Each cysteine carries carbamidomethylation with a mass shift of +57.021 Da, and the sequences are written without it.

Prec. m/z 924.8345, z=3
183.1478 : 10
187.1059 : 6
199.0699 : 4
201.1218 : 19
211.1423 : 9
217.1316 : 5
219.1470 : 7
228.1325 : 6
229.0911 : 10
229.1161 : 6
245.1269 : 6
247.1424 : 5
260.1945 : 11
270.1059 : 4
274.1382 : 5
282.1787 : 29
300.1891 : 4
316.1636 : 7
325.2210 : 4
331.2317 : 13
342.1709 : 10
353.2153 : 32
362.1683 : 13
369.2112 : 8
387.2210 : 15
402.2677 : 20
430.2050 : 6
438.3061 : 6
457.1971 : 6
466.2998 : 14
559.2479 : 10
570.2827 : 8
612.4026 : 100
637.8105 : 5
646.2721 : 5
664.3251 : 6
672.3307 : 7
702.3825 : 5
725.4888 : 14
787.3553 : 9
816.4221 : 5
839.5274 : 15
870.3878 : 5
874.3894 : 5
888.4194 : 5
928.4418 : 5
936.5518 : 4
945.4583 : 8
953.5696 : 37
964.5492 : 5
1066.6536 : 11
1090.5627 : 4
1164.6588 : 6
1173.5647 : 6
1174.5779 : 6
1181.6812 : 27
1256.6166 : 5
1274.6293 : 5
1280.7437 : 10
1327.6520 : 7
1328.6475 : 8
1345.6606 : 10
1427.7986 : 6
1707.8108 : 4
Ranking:
  ISVSPFANEIDTAFVDINNIPIAAIK - 99%
PTMs: none
Chemical formula: C127H202N30O39
Monoisotopic mass: 2771.4745 Da
Precursor mass error: +2.6 ppm
Share of listed intensity explained: 85%
Bond coverage: 18 of 25
Residues the ladder does not order: I1-S2, P5-A7, I10-D11, T12-A13, P21-I22, I25-K26
Explained peaks: 183.1478 (internal IP-CO) | 187.1059 (internal SV) | 201.1218 (b_2) | 211.1423 (internal IP) | 217.1316 (internal PF-CO) | 219.1470 (internal FV-CO) | 228.1325 (internal IN) | 229.0911 (internal NN) | 229.1161 (internal ID) | 245.1269 (internal PF) | 247.1424 (internal FV) | 260.1945 (y_2) | 274.1382 (internal SVS) | 282.1787 (b_3-H2O) | 300.1891 (b_3) | 316.1636 (internal PFA) | 331.2317 (y_3) | 353.2153 (internal PIAA) | 362.1683 (internal FVD) | 369.2112 (b_4-H2O) | 387.2210 (b_4) | 402.2677 (y_4) | 430.2050 (internal PFAN) | 457.1971 (internal DINN) | 466.2998 (internal PIAAI) | 559.2479 (internal PFANE) | 612.4026 (y_6) | 672.3307 (internal PFANEI) | 702.3825 (b_7) | 725.4888 (y_7) | 816.4221 (b_8) | 839.5274 (y_8) | 928.4418 (b_9-NH3) | 936.5518 (y_9-NH3) | 945.4583 (b_9) | 953.5696 (y_9) | 1066.6536 (y_10) | 1164.6588 (y_11-NH3) | 1173.5647 (b_11) | 1174.5779 (b_11 M+1) | 1181.6812 (y_11) | 1256.6166 (b_12-H2O) | 1280.7437 (y_12) | 1327.6520 (b_13-H2O) | 1328.6475 (b_13-H2O M+1) | 1345.6606 (b_13)

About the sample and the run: Proteolysis was carried out with trypsin. MS instrument: Q Exactive | fragmentation: HCD.